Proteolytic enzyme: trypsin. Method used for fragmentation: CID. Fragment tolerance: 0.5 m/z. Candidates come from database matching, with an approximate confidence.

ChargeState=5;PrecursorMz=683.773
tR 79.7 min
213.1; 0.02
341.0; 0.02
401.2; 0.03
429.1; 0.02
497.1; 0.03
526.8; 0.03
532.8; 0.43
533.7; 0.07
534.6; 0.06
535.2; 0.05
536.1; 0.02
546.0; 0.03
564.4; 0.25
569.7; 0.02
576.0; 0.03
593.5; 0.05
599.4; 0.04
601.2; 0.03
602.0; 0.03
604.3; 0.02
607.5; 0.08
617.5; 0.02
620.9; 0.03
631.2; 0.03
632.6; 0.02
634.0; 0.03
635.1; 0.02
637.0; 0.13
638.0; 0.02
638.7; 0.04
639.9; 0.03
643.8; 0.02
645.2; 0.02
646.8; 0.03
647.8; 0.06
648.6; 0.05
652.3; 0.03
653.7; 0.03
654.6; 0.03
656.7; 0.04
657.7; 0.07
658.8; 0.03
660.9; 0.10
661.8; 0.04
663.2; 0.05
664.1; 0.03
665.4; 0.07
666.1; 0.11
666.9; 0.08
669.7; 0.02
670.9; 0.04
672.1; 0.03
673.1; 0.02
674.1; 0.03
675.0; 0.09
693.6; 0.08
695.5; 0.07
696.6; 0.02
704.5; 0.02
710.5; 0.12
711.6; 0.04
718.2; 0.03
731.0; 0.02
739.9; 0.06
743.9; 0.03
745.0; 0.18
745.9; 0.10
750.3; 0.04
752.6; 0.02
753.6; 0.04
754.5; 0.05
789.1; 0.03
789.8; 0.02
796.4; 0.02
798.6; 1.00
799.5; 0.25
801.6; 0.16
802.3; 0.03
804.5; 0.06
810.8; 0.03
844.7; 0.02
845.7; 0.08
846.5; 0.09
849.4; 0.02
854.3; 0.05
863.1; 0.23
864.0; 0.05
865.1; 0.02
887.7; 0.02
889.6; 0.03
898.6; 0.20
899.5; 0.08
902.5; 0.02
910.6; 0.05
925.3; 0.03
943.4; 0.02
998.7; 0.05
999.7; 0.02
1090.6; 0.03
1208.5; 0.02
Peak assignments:
b2	213.1
y13++ or y19+++	637.0
b13++	660.9
y20+++	666.1
b14++	710.5
b15-H2O++	745.0
y16++	798.6
b16-H2O++	801.6
b17++	845.7
y17++	863.1
y18++	898.6
y20++	998.7
First choice: IVLAASGVDHDELVSIAEPLLSDIPTATGTGKPK 99%
PTMs: none
Molecular formula: C151H252N38O51
Theoretical neutral mass: 3413.8294 Da
Cleavages seen: 6 of 33
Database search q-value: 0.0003
Precursor neutral mass: 3413.829 Da
Order not fixed by the main ion series: I1-V2, L3-L13, S15-I16, P19-K34